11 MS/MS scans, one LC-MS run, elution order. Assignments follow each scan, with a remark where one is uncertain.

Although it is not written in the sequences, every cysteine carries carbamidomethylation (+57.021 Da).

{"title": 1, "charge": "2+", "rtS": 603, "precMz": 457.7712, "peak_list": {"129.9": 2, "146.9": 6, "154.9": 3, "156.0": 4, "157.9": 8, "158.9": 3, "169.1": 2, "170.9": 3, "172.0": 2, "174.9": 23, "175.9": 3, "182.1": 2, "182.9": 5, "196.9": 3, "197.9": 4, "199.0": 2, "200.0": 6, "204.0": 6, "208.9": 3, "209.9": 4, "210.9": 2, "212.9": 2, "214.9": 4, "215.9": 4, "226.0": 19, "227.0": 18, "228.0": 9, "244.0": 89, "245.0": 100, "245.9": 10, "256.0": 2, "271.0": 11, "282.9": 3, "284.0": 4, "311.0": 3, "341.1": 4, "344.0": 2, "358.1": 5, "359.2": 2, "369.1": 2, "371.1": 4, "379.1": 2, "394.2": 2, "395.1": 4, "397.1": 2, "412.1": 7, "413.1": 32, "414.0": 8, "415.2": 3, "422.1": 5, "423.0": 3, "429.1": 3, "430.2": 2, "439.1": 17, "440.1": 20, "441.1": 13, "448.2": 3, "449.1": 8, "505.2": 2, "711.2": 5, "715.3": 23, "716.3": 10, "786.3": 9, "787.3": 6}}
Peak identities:
146.9: y1 +K
204.0: y2 +G
505.2: y5 +TAE
715.3: y7 +PL
786.3: y8 +A
200.0: b2 +KA
711.2: b7
244.0: y5-H2O++
182.1: b2-H2O
182.9: b2-NH3
716.3: y7 13C
Candidate peptides:
  KAPLTAEGK (prob. 95%)
Calculated monoisotopic mass: 913.5233 Da; Error: +5.0 ppm; Explained intensity: 28%; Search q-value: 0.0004; Source protein: Glutathione S-transferase YfcF (yfcF, P77544)

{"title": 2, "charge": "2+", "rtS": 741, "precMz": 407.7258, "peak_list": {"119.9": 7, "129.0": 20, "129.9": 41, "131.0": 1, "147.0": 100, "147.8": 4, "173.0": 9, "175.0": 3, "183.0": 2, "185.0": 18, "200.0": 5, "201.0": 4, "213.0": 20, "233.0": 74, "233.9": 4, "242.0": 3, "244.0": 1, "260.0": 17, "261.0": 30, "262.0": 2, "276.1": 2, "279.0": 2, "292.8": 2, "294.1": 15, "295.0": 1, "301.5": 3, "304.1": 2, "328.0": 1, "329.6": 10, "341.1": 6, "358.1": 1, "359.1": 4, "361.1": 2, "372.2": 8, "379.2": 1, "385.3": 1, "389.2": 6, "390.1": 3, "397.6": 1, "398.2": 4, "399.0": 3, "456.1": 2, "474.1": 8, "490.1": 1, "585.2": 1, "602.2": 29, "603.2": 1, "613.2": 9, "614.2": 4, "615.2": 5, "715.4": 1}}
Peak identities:
175.0: y1 +R
359.1: y3 +PS
474.1: y4 +D
602.2: y5 +Q
301.5: y5++
213.0: b2 +IV
185.0: a2
603.2: y5 13C
Candidate peptides:
  IVQDPSR (prob. 90%)
Calculated monoisotopic mass: 813.4345 Da; Error: +3.2 ppm; Explained intensity: 17%; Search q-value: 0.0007; Source protein: Endolytic peptidoglycan transglycosylase RlpA (rlpA, Q8XBQ1)

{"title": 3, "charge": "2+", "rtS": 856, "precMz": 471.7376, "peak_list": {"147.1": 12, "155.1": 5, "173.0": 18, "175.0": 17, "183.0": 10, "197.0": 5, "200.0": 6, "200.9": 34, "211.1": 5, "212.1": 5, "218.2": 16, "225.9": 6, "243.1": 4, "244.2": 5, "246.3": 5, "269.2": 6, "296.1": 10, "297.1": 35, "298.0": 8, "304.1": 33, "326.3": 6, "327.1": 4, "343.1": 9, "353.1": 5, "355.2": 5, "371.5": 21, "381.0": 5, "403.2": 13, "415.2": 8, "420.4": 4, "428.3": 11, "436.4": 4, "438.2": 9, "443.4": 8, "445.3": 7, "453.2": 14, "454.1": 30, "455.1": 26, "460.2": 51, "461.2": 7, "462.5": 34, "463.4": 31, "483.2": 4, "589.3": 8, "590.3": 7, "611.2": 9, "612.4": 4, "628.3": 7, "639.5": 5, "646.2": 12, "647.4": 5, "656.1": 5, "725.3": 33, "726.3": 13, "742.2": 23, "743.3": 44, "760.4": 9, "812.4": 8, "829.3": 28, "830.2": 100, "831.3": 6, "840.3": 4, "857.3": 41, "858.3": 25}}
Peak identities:
175.0: y1 +R
460.2: y4 +LTA
589.3: y5 +E
646.2: y6 +G
760.4: y7 +N
183.0: b2 +[-17.0265]-QA
297.1: b3 +N
483.2: b5 +GE
628.3: y6-H2O
742.2: y7-H2O
155.1: a2
269.2: a3
462.5: precursor-H2O++
461.2: y4 13C
647.4: y6 13C
Candidate peptides:
  [-17.0265]-QANGELTAR (prob. 99%)
Calculated monoisotopic mass: 941.4567 Da; Error: +4.2 ppm; Explained intensity: 24%; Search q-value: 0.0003; Source protein: Putative dimethyl sulfoxide reductase chain YnfE (ynfE, P77374)

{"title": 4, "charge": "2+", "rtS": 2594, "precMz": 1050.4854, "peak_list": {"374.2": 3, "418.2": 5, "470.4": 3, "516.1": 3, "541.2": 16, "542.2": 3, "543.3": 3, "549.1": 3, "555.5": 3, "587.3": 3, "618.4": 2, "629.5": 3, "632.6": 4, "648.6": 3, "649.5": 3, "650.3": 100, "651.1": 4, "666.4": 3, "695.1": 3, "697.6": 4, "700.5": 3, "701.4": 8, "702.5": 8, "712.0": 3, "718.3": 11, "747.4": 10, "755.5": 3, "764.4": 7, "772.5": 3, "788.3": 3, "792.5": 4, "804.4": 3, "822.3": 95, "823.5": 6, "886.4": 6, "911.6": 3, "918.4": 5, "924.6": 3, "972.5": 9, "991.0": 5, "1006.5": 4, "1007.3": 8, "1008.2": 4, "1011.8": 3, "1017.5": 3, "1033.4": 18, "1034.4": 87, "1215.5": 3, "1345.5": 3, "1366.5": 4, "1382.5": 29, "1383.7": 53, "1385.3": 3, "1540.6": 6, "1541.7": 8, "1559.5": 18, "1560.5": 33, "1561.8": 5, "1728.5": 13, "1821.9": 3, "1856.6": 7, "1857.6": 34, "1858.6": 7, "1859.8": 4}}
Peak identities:
541.2: y5
1382.5: y14
1540.6: y16 +SA
718.3: b8
886.4: b10 +PA
1559.5: b17
1856.6: b20 +PAE
701.4: b8-NH3
1541.7: b17-H2O
Candidate peptides:
  TTSGNVSAPAQSSQDGAPAEPQ (prob. 60%)

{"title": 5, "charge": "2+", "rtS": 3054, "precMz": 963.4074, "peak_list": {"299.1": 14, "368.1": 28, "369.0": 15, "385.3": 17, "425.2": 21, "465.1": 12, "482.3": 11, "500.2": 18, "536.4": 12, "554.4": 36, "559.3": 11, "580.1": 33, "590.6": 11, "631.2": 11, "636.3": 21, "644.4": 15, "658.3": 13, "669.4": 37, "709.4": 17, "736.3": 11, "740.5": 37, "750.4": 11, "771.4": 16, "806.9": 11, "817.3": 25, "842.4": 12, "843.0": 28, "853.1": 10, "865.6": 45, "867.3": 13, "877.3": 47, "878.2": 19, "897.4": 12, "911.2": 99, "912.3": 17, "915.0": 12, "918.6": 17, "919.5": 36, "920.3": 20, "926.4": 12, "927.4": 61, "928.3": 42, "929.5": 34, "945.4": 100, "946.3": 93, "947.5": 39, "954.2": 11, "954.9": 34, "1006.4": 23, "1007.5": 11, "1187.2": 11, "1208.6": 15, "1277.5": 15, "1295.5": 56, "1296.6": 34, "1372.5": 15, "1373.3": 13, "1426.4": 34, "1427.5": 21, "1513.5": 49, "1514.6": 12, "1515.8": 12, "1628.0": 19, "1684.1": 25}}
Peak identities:
425.2: y3 +YSR
554.4: y4 +E
669.4: y5 +D
740.5: y6 +A
877.3: y7 +H
1006.4: y8 +E
1208.6: y10 +SD
1295.5: y11 +S
1426.4: y12 +M
1513.5: y13 +S
842.4: y15++ +GL
500.2: b5
631.2: b6 +M
1372.5: b13
1277.5: y11-H2O
482.3: b5-H2O
385.3: a4
954.9: precursor-H2O++
878.2: y7 13C
1007.5: y8 13C
1296.6: y11 13C
1427.5: y12 13C
1514.6: y13 13C
Candidate peptides:
  NQGLSMSSDEHADEYSR (prob. 99%)
Calculated monoisotopic mass: 1924.7857 Da; Error: +7.5 ppm; Explained intensity: 36%; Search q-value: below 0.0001; Source protein: PF03932 family protein CutC (cutC, P67826)

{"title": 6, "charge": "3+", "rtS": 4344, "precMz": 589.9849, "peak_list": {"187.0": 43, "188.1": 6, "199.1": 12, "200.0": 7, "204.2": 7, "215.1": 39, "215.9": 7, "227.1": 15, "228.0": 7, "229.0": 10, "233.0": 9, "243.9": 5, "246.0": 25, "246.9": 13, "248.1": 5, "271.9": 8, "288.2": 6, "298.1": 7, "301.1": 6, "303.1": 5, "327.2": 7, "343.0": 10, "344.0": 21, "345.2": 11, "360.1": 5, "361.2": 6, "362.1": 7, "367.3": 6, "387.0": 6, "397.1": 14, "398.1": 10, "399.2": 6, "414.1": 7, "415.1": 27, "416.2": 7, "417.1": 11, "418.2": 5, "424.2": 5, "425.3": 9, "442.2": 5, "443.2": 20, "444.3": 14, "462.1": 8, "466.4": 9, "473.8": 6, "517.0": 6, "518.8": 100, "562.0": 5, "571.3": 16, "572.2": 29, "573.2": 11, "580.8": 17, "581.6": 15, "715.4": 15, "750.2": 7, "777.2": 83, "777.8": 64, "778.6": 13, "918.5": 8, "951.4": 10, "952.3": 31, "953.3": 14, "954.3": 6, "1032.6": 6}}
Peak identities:
425.3: y7++
473.8: y8++ +P
777.2: y14++
518.8: y14+++
215.1: b2 +TL
1032.6: b10
517.0: b10++
187.0: a2
Candidate peptides:
  TLPDGKPLPLSNEQMK (prob. 90%)
Calculated monoisotopic mass: 1766.9237 Da; Error: +5.2 ppm; Explained intensity: 31%; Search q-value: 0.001; Source protein: Flagellar M-ring protein (fliF, P25798)

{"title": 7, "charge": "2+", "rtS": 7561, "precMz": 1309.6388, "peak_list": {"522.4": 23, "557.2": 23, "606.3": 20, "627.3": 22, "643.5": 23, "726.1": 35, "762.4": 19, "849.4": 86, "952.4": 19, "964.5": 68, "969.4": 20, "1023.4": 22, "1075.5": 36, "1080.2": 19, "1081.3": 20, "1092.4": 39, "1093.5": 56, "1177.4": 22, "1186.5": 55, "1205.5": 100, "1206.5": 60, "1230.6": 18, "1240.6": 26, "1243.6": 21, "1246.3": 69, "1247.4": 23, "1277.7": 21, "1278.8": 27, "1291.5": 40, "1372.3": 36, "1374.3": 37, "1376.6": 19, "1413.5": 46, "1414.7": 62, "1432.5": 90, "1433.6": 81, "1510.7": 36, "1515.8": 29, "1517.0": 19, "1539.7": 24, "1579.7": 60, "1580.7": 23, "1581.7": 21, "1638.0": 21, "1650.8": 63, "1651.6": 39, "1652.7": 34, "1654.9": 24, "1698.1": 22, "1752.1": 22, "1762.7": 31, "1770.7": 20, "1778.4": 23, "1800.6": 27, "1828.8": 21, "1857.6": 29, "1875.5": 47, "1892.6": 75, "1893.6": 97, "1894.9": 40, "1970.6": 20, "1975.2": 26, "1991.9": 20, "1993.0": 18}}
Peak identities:
762.4: y7
849.4: y8 +S
964.5: y9 +D
1092.4: y10 +Q
1205.5: y11 +L
1432.5: y14 +GGI
1579.7: y15 +M[+15.9949]
1650.8: y16 +A
1892.6: y18 +NQ
1991.9: y19 +V
627.3: b6
726.1: b7 +V
1186.5: b11
1243.6: b12 +G
1413.5: b14 +GI
1654.9: b16 +LQ
1828.8: a18
1206.5: y11 13C
1433.6: y14 13C
1580.7: y15 13C
1893.6: y18 13C
1993.0: y19 13C
Candidate peptides:
  AEGQQLVNQAM[+15.9949]GGILQDSINEMGAK (prob. 99%)
Calculated monoisotopic mass: 2617.2476 Da; Error: +5.9 ppm; Explained intensity: 48%; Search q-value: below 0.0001; Source protein: Uncharacterized protein YggN (yggN, P0ADT1)

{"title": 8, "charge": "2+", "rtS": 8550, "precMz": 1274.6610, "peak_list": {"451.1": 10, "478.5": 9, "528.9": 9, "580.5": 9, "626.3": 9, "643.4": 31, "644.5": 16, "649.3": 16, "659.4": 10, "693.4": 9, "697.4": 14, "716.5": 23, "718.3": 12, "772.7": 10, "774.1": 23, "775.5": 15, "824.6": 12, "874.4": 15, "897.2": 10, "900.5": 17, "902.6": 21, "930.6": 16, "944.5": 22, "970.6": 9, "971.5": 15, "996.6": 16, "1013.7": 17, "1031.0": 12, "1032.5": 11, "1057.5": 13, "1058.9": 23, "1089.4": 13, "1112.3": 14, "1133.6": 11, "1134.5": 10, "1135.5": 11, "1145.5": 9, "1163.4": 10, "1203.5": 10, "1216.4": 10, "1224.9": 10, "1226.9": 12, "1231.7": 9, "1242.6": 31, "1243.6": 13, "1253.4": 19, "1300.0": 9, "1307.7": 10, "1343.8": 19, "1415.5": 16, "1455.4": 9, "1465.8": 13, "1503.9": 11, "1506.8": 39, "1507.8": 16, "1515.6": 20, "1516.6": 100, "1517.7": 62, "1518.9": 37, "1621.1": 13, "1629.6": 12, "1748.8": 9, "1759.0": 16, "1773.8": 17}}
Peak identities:
944.5: y9
1057.5: y10 +L
1242.6: y12 +GQ
1343.8: y13 +T
1506.8: y14 +Y
1748.8: y16 +EI
1112.3: y21++
1759.0: b17-NH3
1243.6: y12 13C
1507.8: y14 13C
Candidate peptides:
  [-17.0265]-QTISLGGCEIYTGQLNGTEVALLK (prob. 90%)
Calculated monoisotopic mass: 2547.2891 Da; Error: +7.2 ppm; Explained intensity: 18%; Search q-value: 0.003; Source protein: 5'-methylthioadenosine/S-adenosylhomocysteine nucleosidase (mtnN, P0AF14)

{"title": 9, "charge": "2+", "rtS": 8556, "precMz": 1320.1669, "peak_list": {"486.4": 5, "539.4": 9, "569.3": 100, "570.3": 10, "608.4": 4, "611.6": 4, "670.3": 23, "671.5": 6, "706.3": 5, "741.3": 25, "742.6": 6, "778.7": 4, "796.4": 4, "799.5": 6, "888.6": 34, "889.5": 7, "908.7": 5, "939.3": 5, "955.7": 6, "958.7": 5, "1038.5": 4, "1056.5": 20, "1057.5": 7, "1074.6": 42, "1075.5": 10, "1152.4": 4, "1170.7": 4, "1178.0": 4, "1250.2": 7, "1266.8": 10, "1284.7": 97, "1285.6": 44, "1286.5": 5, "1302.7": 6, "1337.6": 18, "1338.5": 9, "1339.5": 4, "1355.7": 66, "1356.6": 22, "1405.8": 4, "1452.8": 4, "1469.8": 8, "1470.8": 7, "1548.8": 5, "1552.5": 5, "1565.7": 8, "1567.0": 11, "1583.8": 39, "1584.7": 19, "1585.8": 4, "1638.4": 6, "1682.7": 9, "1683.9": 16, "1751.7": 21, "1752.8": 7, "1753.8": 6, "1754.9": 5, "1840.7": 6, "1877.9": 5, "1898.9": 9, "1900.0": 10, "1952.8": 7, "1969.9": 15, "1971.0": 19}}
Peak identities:
569.3: y5
741.3: y7 +AT
888.6: y8 +F
1074.6: y9 +W
1284.7: y11 +PI
1355.7: y12 +A
1469.8: y13 +N
1583.8: y14 +N
1682.7: y15 +V
799.5: b7
1056.5: b10 +SAV
1565.7: b15
1898.9: b17 +WF
539.4: b5-H2O
939.3: b9-H2O
1038.5: b10-H2O
1152.4: b11-H2O
1337.6: b13-H2O
1548.8: b15-NH3
670.3: y6 or b6
1969.9: b18 or y18
570.3: y5 13C
889.5: y8 13C
1075.5: y9 13C
1285.6: y11 13C
1338.5: b13-H2O 13C
1356.6: y12 13C
1470.8: y13 13C
1584.7: y14 13C
1900.0: b17 13C
Candidate peptides:
  EVEQALESAVNNAPIWFATPPAER (prob. 99%)
Calculated monoisotopic mass: 2638.3027 Da; Error: +6.3 ppm; Explained intensity: 75%; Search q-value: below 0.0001; Source protein: Bifunctional protein PutA (putA, P09546)

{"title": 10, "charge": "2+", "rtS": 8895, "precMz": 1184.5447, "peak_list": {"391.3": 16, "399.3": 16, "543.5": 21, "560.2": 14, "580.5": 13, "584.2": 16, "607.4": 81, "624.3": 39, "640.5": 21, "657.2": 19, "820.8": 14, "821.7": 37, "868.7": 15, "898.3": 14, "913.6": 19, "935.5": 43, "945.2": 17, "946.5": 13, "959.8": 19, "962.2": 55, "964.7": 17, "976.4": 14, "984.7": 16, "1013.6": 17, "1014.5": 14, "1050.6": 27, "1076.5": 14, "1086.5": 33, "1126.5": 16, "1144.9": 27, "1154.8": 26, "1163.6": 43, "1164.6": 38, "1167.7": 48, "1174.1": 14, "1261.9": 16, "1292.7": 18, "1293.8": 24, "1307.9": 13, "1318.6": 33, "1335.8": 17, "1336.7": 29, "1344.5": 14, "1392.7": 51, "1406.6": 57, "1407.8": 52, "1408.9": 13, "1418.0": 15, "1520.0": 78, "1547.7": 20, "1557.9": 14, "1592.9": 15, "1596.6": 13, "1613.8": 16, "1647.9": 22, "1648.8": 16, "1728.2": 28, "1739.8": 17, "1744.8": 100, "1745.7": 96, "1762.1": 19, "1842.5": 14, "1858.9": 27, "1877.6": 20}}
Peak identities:
391.3: y3 +MLK
607.4: y5 +SE
821.7: y7 +TI
935.5: y8 +N
1050.6: y9 +D
1163.6: y10 +L
1292.7: y11 +E
1406.6: y12 +N
1520.0: y13 +L
1647.9: y14 +Q
1744.8: y15 +P
1858.9: y16 +N
624.3: b5
962.2: b8 +PQL
1076.5: b9 +N
1318.6: b11 +EL
1547.7: b13 +DN
945.2: b8-NH3
1164.6: y10 13C
1745.7: y15 13C
Candidate peptides:
  M[+15.9949]MCANPQLNELDNTISEMLK (prob. 50%)
  MM[+15.9949]CANPQLNELDNTISEMLK (prob. 50%)
Source protein: Heat shock protein HslJ (hslJ, P52644)

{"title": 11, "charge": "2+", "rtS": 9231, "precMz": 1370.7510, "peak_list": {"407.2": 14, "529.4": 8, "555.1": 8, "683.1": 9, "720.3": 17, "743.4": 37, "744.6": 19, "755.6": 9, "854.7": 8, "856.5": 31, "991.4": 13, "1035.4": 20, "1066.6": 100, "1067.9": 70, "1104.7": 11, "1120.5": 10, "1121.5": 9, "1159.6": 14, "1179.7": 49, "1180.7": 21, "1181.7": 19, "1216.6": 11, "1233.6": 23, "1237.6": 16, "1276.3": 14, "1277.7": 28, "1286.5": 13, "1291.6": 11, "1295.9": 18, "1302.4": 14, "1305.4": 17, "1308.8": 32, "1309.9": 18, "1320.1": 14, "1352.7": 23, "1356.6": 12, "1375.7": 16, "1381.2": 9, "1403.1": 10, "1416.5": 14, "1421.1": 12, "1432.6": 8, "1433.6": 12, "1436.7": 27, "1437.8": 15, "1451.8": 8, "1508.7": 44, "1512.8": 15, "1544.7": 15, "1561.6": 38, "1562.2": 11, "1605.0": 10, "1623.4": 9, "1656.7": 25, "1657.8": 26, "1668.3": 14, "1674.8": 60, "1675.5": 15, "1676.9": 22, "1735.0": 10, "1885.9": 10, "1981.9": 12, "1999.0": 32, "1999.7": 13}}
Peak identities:
743.4: y7
856.5: y8 +L
1066.6: y10 +PI
1179.7: y11 +L
1308.8: y12 +E
1436.7: y13 +Q
1120.5: b10
1233.6: b11 +L
1432.6: b13 +AQ
1561.6: b14 +E
1674.8: b15 +L
1216.6: b11-NH3
1286.5: b12-H2O
1544.7: b14-NH3
1656.7: b15-H2O
744.6: y7 13C
1180.7: y11 13C
1309.9: y12 13C
1437.8: y13 13C
Candidate peptides:
  IEAYDEAQSILAQELPILPLASSLR (prob. 90%)
Calculated monoisotopic mass: 2739.4695 Da; Error: +6.6 ppm; Explained intensity: 43%; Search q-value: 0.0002; Source protein: Probable ABC transporter periplasmic-binding protein SapA (sapA, Q47622)

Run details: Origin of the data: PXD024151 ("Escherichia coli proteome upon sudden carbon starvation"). Sample origin: Escherichia coli. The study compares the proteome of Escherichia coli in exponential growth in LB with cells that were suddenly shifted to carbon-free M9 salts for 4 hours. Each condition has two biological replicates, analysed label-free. Sample details: material: cells. Enzyme used for proteolysis: trypsin. The instrument was LTQ Orbitrap Elite, and the fragmentation method was CID. Fragment masses are of low resolution, good to about 0.5 m/z.